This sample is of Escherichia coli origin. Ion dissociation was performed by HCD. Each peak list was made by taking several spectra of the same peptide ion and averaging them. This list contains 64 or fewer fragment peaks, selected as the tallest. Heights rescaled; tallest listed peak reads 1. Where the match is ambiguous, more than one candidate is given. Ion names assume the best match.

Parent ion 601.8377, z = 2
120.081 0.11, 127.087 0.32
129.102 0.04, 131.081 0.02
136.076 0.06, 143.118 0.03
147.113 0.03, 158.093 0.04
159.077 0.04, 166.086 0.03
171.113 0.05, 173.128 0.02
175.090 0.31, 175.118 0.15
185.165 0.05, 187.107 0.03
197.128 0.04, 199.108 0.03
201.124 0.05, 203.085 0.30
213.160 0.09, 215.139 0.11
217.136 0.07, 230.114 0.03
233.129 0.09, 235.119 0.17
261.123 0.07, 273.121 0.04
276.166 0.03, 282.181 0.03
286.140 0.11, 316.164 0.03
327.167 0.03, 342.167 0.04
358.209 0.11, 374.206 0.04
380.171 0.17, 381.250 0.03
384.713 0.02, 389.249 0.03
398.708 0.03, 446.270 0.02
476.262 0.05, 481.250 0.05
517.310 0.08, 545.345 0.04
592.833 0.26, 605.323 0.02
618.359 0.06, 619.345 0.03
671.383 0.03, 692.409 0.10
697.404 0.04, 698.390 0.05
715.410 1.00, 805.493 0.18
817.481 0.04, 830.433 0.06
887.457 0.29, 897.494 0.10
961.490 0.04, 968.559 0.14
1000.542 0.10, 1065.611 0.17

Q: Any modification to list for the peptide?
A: None.

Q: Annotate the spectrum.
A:
175.118 → y1 +R
276.166 → y2 +T
446.270 → y4 +IG
545.345 → y5 +V
692.409 → y6 +F
805.493 → y7 +L
968.559 → y8 +Y
1065.611 → y9 +P
235.119 → b2 +HP
158.093 → y1-NH3
316.164 → y3-NH3
380.171 → b3-H2O
592.833 → precursor-H2O 2+
374.206 → int. PYL
120.081 → F immonium
136.076 → Y immonium

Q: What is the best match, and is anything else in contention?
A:
1. HPYLFVIGTR	99%

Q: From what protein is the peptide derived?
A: Inner membrane protein YohD (yohD, P33366), residues 91 to 100.

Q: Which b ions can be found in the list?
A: b2.

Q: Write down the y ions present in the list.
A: y1, y2, y4, y5, y6, y7, y8 and y9.